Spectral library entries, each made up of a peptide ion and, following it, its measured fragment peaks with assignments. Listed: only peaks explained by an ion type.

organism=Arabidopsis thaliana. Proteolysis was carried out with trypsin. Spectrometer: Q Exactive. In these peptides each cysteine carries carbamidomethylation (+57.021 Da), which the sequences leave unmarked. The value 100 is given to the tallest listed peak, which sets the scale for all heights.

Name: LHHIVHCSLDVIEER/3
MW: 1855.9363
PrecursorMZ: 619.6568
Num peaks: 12
175.120 49 y1
223.156 56 a2
251.152 100 b2
304.164 27 y2
388.211 21 b3
629.304 23 y10^2
645.359 44 y5
760.388 43 y6
803.910 37 y13^2
960.509 37 y8
1120.538 37 y9
1356.657 24 y11
Conf.: 0.99

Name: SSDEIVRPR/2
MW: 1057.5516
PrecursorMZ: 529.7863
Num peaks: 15
147.078 14 a2
158.093 14 y1-NH3
175.073 11 b2
175.120 100 y1
272.091 12 b3-H2O
272.173 28 y2
320.718 18 y5^2
385.239 47 y6^2
411.249 14 y3-NH3
419.143 16 b4
486.271 14 y8^2
510.319 33 y4-NH3
520.784 19 prec-H2O^2
623.403 11 y5-NH3
867.471 13 y7-NH3
Conf.: 0.99

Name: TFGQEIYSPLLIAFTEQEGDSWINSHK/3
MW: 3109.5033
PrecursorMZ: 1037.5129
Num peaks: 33
120.082 25 Imm-F
183.151 10 int(PL-CO)
186.089 29 int(GQ)
211.146 21 int(PL)
221.130 100 a2
249.125 44 b2
258.111 14 int(QE)
298.179 11 int(SPL)
315.132 30 int(GQE)
324.230 27 int(PLL)
333.158 10 int(FGQ)
371.206 12 y3
411.262 18 int(SPLL)
434.206 12 b4
437.316 14 int(PLLI)
485.250 28 y4
545.237 13 b5-H2O
563.249 20 b5
598.336 18 y5
871.445 32 y7
1043.497 41 y9
1093.059 13 y19^2
1093.561 21 y19^2 iso1
1136.572 19 b10
1172.540 25 y10
1283.577 16 y11-NH3
1300.605 14 y11
1429.643 18 y12
1530.693 34 y13
1677.764 34 y14
1731.784 10 y15-NH3
1748.804 47 y15
1861.900 19 y16
Conf.: 0.99